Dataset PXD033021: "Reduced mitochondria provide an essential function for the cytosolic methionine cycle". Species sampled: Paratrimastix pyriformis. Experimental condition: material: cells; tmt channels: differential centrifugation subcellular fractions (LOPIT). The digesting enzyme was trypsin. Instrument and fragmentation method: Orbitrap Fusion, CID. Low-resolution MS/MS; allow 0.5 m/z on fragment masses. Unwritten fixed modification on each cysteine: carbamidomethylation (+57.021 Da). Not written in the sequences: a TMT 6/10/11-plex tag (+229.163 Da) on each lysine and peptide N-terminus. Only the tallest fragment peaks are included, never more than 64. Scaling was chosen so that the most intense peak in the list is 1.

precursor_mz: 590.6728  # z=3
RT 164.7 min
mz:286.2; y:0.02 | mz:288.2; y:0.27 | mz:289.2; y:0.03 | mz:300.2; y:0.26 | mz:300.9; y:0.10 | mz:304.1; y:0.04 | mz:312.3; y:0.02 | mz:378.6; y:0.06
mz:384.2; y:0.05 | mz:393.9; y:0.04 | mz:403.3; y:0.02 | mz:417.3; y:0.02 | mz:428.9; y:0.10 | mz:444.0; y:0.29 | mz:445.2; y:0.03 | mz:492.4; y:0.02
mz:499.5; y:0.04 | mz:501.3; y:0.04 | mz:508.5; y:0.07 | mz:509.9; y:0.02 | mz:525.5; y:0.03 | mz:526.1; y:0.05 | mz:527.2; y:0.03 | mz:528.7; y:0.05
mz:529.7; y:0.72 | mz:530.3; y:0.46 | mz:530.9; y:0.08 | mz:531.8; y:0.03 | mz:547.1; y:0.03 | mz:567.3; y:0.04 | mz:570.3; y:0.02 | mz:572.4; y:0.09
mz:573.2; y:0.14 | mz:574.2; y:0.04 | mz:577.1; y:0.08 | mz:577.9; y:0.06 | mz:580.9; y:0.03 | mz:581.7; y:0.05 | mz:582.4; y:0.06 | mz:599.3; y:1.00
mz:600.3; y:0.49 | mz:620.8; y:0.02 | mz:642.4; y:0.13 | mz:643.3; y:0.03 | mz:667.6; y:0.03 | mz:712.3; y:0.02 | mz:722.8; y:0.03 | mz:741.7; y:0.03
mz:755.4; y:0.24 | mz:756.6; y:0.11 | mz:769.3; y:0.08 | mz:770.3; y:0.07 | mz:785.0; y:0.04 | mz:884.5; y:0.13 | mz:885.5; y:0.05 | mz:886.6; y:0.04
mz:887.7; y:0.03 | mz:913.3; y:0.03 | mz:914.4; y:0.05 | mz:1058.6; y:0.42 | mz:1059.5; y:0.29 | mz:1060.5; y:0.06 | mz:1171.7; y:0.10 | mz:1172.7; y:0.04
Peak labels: 288.2 [y2 +IR], 403.3 [y3 +N[+0.9840]], 599.3 [y5 +PV], 300.2 [y5^2+], 769.3 [y7 +GL], 884.5 [y8 +D], 642.4 [b4], 755.4 [b5 +I], 444.0 [b6^2+ +M], 501.3 [b7^2+ +D], 1058.6 [b8 +G], 529.7 [b8^2+], 1171.7 [b9 +L], 600.3 [y5 isotope], 643.3 [b4 isotope], 756.6 [b5 isotope], 885.5 [y8 isotope], 1059.5 [b8 isotope], 1172.7 [b9 isotope]
Peptide call: ALLDIMDGLPVN[+0.9840]IR 0.50; alternatively AILDIMDGLPVN[+0.9840]IR 0.50
Leucine and isoleucine cannot be told apart here.
Neutral mass: 1768.997 Da